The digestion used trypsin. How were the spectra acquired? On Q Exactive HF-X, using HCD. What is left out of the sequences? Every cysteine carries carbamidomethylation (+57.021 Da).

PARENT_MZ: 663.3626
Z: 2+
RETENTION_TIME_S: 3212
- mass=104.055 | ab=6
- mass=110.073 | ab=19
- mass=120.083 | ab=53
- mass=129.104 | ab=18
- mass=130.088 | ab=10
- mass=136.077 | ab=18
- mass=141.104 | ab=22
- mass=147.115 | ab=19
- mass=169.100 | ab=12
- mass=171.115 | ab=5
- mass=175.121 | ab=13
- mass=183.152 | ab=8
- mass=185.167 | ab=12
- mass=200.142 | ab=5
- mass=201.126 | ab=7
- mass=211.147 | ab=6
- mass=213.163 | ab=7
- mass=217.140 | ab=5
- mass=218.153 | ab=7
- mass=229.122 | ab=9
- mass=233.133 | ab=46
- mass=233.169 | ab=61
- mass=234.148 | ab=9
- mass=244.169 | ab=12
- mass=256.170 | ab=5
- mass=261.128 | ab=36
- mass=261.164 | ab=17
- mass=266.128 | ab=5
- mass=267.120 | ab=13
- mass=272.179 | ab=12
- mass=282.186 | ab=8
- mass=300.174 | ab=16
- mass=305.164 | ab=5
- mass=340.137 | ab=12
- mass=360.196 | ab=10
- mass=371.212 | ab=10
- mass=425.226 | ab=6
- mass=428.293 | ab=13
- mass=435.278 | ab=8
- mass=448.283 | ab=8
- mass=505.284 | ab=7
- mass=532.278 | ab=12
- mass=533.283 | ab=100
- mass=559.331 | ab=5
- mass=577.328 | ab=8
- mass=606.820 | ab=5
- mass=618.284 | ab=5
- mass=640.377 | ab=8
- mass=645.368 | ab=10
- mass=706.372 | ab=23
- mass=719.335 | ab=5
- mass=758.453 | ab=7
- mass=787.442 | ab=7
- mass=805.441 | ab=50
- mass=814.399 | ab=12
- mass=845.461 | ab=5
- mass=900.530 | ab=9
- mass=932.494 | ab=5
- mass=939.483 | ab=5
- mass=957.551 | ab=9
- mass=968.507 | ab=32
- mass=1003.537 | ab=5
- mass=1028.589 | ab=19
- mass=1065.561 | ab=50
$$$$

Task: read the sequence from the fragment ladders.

The 2+ precursor at m/z 663.3626 corresponds to a neutral mass of 1324.711 Da.

The y series goes from the C-terminus, and its starting value is water plus a proton (19.018):
y1 147.115: +128.097 = K
y2 234.148: +87.033 = S
y4 448.283: +214.135 = possibly L/I + T
y5 577.328: +129.045 = E
y6 706.372: +129.044 = E
y7 805.441: +99.069 = V
y8 968.507: +163.066 = Y
y9 1065.561: +97.054 = P
Difference between MH+ and the last y ion: 260.16 = possibly F + L/I

From these steps alone: <gap 260.16>PYVEE<gap 214.135>SK.

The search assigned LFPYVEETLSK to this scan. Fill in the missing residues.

260.16: LF, 260.152 by calculation
214.135: TL, 214.132 by calculation
Its calculated mass is 1324.691 Da, and the precursor gives 1324.711.

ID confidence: confident, 99%
Labelled peaks:
533.283 y9++
233.169 a2
120.083 F immonium
805.441 y7
1065.561 y9
233.133 internal-PY-CO
261.128 internal-PY
968.507 y8
706.372 y6
147.115 y1
136.077 Y immonium
129.104 y1-H2O
261.164 b2
130.088 y1-NH3
360.196 internal-PYV
234.148 y2
229.122 internal-VE
448.283 y4
577.328 y5
201.126 internal-LS
606.820 y10++
719.335 internal-PYVEET
618.284 internal-PYVEE